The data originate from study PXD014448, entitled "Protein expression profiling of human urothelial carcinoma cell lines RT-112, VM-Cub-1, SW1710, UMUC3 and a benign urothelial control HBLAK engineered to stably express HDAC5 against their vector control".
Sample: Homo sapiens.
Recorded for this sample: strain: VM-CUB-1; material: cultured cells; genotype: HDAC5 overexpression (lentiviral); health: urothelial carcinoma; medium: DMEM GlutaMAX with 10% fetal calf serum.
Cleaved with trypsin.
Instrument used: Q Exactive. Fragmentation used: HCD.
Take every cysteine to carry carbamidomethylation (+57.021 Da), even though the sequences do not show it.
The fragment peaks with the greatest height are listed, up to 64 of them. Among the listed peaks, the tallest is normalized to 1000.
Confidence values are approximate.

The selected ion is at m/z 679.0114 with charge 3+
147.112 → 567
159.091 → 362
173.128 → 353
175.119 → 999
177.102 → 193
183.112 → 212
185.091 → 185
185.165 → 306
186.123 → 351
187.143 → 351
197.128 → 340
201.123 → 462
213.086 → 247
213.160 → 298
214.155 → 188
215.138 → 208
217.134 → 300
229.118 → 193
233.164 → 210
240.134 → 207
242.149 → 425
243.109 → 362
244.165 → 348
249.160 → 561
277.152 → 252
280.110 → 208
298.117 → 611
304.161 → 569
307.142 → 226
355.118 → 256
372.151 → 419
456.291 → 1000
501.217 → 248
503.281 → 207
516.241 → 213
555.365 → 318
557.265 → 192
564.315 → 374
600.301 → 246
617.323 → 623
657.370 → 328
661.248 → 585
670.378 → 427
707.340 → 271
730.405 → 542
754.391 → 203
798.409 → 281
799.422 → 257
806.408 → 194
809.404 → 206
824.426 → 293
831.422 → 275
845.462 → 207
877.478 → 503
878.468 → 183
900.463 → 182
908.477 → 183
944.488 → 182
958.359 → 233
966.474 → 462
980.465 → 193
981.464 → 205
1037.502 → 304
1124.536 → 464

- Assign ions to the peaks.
  147.11 y1; 186.12 b2; 372.15 ENQ internal; 503.28 y4; 557.27 b5; 600.30 y5-NH3; 617.32 y5; 730.41 y6; 798.41 b7; 877.48 y7; 1037.50 y8; 1124.54 y9

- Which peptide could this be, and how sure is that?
  GKENQLQLSCFINQEVK, confident

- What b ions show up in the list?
  b2, b5 and b7.